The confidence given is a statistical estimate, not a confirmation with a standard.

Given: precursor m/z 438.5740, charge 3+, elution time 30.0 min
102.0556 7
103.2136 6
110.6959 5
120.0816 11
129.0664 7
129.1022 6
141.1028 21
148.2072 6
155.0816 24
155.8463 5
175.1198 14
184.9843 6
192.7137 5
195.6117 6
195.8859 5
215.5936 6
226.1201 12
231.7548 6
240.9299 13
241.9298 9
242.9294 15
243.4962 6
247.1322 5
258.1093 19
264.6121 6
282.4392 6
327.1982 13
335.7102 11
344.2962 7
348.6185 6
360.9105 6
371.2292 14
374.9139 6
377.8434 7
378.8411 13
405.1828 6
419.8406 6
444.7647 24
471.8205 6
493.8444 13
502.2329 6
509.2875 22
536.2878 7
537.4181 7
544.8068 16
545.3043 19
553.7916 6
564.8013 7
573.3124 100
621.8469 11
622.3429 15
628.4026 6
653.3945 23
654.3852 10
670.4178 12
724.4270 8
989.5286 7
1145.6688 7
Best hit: APGAEFAPNKRR [99%]
Modifications: none | Chemical formula: C57H92N20O16 | Precursor error: +0.1 ppm | Explained intensity: 64% | Backbone bonds with an ion: 8 of 11 | From protein: Non-POU domain-containing octamer-binding protein (NONO, Q15233) | Residues: 458-469 | Taxon: Homo sapiens | Neutral mass: 1312.700 Da
Annotation: 573.3124 = y10(2+); 155.0816 = internal PG; 444.7647 = y7(2+); 653.3945 = y5-NH3; 509.2875 = y8(2+); 141.1028 = a2; 545.3043 = y9(2+) isotope; 258.1093 = internal GAE; 544.8068 = y9(2+); 622.3429 = y11(2+) isotope; 371.2292 = y6(2+); 175.1198 = y1; 327.1982 = y5-NH3(2+); 670.4178 = y5; 226.1201 = b3; 120.0816 = imm F; 621.8469 = y11(2+); 335.7102 = y5(2+); 724.4270 = y6-NH3; 102.0556 = imm E; 129.0664 = internal GA; 564.8013 = y10-NH3(2+); 536.2878 = y9-NH3(2+); 405.1828 = internal GAEF; 502.2329 = internal PGAEF

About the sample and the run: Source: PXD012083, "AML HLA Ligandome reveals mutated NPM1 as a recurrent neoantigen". The sample is from Homo sapiens. Experimental condition: material: peripheral blood mononuclear cells; clinical group: acute myeloid leukemia; extract: HLA-bound peptides (immunoprecipitation). Keep in mind that nobody digested this sample with a protease before measuring it. Fragmentation was carried out by HCD.